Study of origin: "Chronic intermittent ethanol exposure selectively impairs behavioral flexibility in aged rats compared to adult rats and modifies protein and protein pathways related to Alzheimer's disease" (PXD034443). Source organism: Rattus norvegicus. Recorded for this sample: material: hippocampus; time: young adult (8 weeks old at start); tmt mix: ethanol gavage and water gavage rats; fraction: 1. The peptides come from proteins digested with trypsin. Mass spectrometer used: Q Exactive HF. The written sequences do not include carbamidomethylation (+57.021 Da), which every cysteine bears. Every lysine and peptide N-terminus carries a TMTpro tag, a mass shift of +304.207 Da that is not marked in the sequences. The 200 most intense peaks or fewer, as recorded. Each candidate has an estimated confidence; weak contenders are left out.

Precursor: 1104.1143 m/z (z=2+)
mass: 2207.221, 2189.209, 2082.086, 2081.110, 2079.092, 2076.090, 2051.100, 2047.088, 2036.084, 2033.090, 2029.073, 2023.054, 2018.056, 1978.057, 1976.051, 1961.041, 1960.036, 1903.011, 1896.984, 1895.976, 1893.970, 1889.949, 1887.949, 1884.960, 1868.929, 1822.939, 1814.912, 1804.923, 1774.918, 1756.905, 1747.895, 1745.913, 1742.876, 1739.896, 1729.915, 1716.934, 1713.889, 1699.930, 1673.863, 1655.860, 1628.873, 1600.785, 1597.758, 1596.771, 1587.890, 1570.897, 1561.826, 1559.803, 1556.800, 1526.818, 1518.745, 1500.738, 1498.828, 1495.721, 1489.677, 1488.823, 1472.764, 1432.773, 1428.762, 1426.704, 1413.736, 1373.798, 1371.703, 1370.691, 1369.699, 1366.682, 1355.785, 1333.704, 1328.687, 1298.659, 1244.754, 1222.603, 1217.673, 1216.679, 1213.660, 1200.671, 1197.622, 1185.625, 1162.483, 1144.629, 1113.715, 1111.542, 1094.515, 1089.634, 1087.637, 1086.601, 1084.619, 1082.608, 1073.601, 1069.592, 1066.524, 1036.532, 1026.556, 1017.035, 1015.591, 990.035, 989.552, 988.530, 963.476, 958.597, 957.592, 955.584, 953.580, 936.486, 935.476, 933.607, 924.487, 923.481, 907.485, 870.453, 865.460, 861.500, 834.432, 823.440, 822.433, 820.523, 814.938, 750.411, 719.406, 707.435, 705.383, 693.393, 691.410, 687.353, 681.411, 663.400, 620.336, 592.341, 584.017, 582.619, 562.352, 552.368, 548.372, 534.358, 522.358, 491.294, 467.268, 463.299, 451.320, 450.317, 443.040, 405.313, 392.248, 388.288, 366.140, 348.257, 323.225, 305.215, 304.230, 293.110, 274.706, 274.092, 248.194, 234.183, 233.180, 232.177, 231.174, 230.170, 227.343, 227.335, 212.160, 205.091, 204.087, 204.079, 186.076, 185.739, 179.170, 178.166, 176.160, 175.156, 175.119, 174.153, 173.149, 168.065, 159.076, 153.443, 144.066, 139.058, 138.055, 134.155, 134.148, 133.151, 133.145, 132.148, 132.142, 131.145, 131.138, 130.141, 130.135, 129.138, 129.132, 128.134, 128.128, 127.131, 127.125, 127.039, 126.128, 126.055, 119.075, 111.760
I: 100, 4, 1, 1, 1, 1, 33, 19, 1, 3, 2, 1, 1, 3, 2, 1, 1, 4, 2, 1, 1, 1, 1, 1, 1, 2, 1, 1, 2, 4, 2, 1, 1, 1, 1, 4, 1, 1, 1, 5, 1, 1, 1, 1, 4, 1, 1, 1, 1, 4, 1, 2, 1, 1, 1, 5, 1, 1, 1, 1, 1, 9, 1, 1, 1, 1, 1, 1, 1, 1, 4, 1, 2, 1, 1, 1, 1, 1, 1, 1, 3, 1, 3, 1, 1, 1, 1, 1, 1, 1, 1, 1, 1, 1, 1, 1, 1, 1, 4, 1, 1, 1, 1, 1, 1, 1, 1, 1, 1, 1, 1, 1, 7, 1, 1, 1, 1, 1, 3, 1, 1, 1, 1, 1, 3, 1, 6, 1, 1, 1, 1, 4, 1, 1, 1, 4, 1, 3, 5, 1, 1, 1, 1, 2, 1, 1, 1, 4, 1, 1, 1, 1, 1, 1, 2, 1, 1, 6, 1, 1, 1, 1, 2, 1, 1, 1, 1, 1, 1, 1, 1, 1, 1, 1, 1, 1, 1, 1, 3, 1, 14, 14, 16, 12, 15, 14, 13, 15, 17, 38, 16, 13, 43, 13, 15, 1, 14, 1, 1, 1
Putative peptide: WEVDEMKETK
P(correct): 0.99
Modified residues: only the fixed ones
Chemical formula: C80[13C]21H162N16[15N]6O29S
Monoisotopic mass: 2206.2125 Da
Precursor mass error: +0.7 ppm
Matched intensity: 77%
Cleavages seen: 9 of 9
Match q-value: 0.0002
Protein: Calnexin (Canx, P35565)
Species: Rattus norvegicus
Precursor neutral mass: 2206.214 Da
Order not shown by the fragments: none
Peak annotations: 451.320 y1+; 552.368 y2+; 681.411 y3+; 1113.715 y4+; 1244.754 y5+; 1373.798 y6+; 1488.823 y7+; 1587.890 y8+; 1716.934 y9+; 491.294 b1+; 620.336 b2+; 719.406 b3+; 834.432 b4+; 963.476 b5+; 1094.515 b6+; 1526.818 b7+; 1655.860 b8+; 1756.905 b9+; 534.358 y2-H2O+; 663.400 y3-H2O+; 1355.785 y6-H2O+; 1739.896 b9-NH3+; 870.453 b9-NH3++; 463.299 a1+; 592.341 a2+; 691.410 a3+; 935.476 a5+; 1066.524 a6+; 1498.828 a7+; 2207.221 precursor+; 693.393 EMK internal; 822.433 EMKE internal; 305.215 whole tag; 126.128 tag reporter; 127.125 tag reporter; 127.131 tag reporter; 128.128 tag reporter; 128.134 tag reporter; 129.132 tag reporter; 129.138 tag reporter; 130.135 tag reporter; 130.141 tag reporter; 131.138 tag reporter; 131.145 tag reporter; 132.142 tag reporter; 132.148 tag reporter; 133.145 tag reporter; 133.151 tag reporter; 134.148 tag reporter; 134.155 tag reporter; 936.486 a5+ isotope